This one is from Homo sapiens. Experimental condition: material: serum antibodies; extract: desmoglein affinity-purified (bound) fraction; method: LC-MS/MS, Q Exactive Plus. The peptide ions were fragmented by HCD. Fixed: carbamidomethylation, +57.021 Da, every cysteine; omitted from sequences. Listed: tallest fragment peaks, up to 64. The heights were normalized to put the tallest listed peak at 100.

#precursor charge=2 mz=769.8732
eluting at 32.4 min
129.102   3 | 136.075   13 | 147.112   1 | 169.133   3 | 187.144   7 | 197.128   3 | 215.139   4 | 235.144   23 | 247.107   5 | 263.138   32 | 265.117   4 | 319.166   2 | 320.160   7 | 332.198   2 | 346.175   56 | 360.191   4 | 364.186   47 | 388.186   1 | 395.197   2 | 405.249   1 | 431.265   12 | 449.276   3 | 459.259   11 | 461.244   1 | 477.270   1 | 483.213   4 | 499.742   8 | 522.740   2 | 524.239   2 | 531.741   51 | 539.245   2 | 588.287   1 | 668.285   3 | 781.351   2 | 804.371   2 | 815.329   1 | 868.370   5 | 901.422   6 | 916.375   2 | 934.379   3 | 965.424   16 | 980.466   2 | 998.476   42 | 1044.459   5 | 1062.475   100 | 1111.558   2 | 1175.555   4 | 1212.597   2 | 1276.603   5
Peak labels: 147.112 [y1+ +K]; 395.197 [y3+ +M[Oxidation]T]; 524.239 [y4+ +E]; 868.370 [y7+ +SQE]; 965.424 [y8+ +P]; 483.213 [y8++]; 1062.475 [y9+ +P]; 531.741 [y9++]; 1175.555 [y10+ +L]; 588.287 [y10++]; 1276.603 [y11+ +T]; 263.138 [b2+ +VY]; 364.186 [b3+ +T]; 477.270 [b4+ +L]; 129.102 [y1-H2O+]; 804.371 [y7-CH4SO+]; 901.422 [y8-CH4SO+]; 1044.459 [y9-H2O+]; 499.742 [y9-CH4SO++]; 522.740 [y9-H2O++]; 1111.558 [y10-CH4SO+]; 346.175 [b3-H2O+]; 459.259 [b4-H2O+]; 998.476 [b9-NH3+]; 235.144 [a2+]; 449.276 [a4+]; 187.144 [int. TL-CO]; 197.128 [int. TL-H2O]; 215.139 [int. TL]; 247.107 [int. YT-H2O]; 265.117 [int. YT]; 539.245 [int. PPSQE]; 668.285 [int. PPSQEE]; 136.075 [Y immonium]
Peptide: VYTLPPSQEEM[Oxidation]TK
Match confidence: almost certain
Formula: C67H107N15O24S; Monoisotopic mass: 1537.7334 Da; Mass error: -1.0 ppm; Bonds covered: 8 of 12